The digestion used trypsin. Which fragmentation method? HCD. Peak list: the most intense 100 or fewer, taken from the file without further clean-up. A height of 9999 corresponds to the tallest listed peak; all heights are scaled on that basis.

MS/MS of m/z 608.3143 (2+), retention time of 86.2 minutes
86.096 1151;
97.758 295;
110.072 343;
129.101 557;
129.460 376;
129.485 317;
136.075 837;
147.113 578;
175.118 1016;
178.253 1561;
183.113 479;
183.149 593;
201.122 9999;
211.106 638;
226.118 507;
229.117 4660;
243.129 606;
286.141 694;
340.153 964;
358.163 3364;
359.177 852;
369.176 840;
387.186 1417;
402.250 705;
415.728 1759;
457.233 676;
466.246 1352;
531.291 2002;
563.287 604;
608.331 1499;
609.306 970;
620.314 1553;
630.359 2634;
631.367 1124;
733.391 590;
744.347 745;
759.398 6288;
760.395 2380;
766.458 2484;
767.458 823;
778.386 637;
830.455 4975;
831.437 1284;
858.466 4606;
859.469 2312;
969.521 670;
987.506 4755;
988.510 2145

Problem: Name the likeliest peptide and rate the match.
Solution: DIEVEVENLR
Estimated confidence: very strong

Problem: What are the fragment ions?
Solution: 86.096 is immonium L/I, 175.118 is y1, 201.122 is a2, 211.106 is b2-H2O, 229.117 is b2, 340.153 is b3-H2O, 358.163 is b3, 402.250 is y3, 457.233 is b4, 531.291 is y4, 630.359 is y5, 631.367 is y5+i, 759.398 is y6, 760.395 is y6+i, 858.466 is y7, 859.469 is y7+i, 987.506 is y8, 988.510 is y8+i

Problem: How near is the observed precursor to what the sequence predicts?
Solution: Using the theoretical m/z of 608.3144, one obtains an error of -0.2 ppm.